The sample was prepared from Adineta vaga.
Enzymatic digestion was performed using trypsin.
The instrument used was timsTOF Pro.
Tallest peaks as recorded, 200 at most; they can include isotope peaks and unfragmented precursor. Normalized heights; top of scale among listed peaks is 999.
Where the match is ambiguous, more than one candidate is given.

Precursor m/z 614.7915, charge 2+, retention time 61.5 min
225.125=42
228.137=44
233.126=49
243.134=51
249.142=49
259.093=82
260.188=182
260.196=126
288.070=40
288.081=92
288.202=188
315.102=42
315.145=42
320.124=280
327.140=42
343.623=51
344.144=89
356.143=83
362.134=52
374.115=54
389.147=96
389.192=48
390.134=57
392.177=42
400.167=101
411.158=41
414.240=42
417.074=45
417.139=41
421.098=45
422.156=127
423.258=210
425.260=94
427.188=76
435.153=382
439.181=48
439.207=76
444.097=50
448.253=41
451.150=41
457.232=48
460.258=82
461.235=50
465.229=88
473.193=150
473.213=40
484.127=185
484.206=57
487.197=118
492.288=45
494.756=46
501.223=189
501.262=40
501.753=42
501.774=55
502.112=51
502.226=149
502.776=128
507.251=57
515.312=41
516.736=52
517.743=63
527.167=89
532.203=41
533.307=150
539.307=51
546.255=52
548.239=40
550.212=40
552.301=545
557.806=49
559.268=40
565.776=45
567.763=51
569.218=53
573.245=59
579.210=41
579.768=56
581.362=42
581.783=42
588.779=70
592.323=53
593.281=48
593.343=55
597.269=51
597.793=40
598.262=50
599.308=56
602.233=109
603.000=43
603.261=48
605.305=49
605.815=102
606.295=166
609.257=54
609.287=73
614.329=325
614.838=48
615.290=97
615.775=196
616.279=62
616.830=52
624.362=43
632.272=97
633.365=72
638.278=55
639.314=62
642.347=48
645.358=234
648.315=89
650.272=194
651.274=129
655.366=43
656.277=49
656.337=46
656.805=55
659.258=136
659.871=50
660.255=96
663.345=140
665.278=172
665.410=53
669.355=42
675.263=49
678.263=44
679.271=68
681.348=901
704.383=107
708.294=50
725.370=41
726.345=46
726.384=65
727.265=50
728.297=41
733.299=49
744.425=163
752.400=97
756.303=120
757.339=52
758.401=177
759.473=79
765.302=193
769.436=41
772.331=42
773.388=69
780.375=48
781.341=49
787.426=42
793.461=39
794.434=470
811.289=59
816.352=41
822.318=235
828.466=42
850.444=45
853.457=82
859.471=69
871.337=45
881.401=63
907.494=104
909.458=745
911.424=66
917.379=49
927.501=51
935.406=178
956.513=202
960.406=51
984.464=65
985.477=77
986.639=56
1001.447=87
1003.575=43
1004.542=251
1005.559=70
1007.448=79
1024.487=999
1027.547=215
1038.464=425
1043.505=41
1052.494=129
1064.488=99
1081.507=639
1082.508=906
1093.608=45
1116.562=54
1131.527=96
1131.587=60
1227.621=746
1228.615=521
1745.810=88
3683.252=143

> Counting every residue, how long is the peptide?
Length: 10 residues.

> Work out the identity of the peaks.
- y2 +IK, 260.196
- y3 +Y, 423.258
- y4 +E, 552.301
- y5 +E, 681.348
- y6 +I, 794.434
- y7 +D, 909.458
- y8 +D, 1024.487
- y9 +G, 1081.507
- b3 +FGD, 320.124
- b4 +D, 435.153
- b5 +I, 548.239
- y5-18, 663.345
- y8-17, 1007.448
- y9-17, 1064.488
- b4-18, 417.139
- b6-18, 659.258
- GDD internal, 288.081
- DDI internal, 344.144
- EEY internal, 422.156
- b6-18 M+1, 660.255

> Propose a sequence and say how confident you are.
FGDDIEEYIK, probability 0.99

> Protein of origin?
Uncharacterized protein (IZO911_LOCUS27891, A0A814VI71, Adineta steineri), residues 16441 to 16450; number of other genes with the same peptide: 7.